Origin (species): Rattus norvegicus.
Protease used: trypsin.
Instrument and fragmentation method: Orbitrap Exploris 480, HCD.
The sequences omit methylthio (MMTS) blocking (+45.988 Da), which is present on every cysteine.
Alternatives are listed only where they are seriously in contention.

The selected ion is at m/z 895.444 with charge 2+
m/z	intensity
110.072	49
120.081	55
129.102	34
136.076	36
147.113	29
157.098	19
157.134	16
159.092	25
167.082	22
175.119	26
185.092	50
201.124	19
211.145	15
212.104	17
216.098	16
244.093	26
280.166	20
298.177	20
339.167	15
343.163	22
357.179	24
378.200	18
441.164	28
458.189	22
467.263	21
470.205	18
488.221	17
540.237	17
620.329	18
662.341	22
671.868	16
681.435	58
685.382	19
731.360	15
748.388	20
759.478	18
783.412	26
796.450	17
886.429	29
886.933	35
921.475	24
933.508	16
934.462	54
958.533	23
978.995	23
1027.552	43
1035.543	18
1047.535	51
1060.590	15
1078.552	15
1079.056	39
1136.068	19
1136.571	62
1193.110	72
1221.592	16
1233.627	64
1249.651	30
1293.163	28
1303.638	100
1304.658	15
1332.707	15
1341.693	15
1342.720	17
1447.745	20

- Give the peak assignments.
  - 129.102: y1-H2O
- 147.113: y1
- 159.092: immonium W
- 216.098: a2
- 244.093: b2
- 343.163: b3
- 378.200: y4
- 441.164: b4-NH3
- 458.189: b4
- 540.237: b5-NH3
- 620.329: y6
- 731.360: y7-NH3
- 748.388: y7
- 886.429: p-H2O²⁺
- 886.933: p-NH3²⁺
- 934.462: y8
- 1047.535: y9
- 1233.627: y10
- 1332.707: y11
- 1447.745: y12

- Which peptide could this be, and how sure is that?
  QDVDVWLWQLEGSSK
Confidence: 0.99